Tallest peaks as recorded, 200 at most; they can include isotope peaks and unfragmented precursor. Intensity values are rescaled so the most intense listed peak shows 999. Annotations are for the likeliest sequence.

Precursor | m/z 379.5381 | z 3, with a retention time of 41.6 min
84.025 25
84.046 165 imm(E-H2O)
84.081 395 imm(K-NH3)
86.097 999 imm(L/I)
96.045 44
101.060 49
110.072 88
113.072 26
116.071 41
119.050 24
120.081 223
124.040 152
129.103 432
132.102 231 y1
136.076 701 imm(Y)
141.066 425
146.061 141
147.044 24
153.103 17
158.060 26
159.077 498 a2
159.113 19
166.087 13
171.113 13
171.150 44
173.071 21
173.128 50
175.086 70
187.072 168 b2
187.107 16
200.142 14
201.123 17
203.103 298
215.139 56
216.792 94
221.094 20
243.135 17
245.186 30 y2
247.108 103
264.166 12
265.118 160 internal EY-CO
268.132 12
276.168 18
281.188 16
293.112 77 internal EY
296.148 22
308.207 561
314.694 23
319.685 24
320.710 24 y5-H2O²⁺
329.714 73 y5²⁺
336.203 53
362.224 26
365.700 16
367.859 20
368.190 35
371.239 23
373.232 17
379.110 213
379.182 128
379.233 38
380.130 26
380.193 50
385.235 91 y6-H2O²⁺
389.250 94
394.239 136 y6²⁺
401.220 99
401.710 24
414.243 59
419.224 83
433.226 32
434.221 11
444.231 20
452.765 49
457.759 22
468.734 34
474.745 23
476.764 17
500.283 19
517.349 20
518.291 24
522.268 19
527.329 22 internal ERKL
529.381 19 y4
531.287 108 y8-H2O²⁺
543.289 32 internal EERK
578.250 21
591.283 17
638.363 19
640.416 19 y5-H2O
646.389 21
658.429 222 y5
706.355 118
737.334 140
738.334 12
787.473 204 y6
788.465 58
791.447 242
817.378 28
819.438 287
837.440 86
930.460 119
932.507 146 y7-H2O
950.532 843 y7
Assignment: GEYEERKLI [high]
Mods: none; Theoretical neutral mass: 1135.5873 Da; Mass error: +4.5 ppm; Explained intensity: 48%; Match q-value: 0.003; Protein match: Smoothelin (SMTN, P53814); Residues: 103-111; Precursor neutral mass: 1135.592 Da; Residues whose order the peaks leave open: G1-E2, R6-K7

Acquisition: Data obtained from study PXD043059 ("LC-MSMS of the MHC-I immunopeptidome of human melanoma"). This sample is of Homo sapiens origin. Sample conditions: extract: MHC class I immunoprecipitated peptides. Data were acquired on peptides that had not been treated with a protease. The data come from orbitrap.